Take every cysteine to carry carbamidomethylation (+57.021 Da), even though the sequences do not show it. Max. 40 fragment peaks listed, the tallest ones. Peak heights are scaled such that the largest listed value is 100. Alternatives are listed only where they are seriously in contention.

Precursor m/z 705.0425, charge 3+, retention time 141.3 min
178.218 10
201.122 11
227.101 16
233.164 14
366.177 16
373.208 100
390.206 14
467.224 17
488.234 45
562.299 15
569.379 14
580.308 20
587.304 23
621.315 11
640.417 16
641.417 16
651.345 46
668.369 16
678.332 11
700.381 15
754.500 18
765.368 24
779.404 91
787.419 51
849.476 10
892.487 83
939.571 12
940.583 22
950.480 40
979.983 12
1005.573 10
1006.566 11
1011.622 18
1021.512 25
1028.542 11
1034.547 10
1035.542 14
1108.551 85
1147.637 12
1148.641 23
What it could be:
1. DIHTLAQLISAYSLVDPEK 0.99
Modified residues: none; Formula: C95H153N23O31; Calculated mass: 2112.1103 Da; Bond coverage: 14 of 18; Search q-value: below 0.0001; Neutral mass: 2112.106 Da; Order not fixed by the main ion series: D1-H3, P17-K19
What each peak is: a2 at 201.122, int(PE) at 227.101, b3 at 366.177, y3 at 373.208, b7(2+) at 390.206, b4 at 467.224, y4 at 488.234, b5-H2O at 562.299, b5 at 580.308, y5 at 587.304, b6 at 651.345, y6 at 700.381, b7 at 779.404, y7 at 787.419, b8 at 892.487, y8 at 950.480, b9 at 1005.573, y9 at 1021.512, y10 at 1108.551

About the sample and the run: Sample source (organism): Homo sapiens. Recorded for this sample: material: retinal pigment epithelium, organelle-enriched fraction; clinical group: early AMD (Minnesota Grading System stage 2). The digestion used trypsin. Source instrument: Orbitrap Fusion Lumos.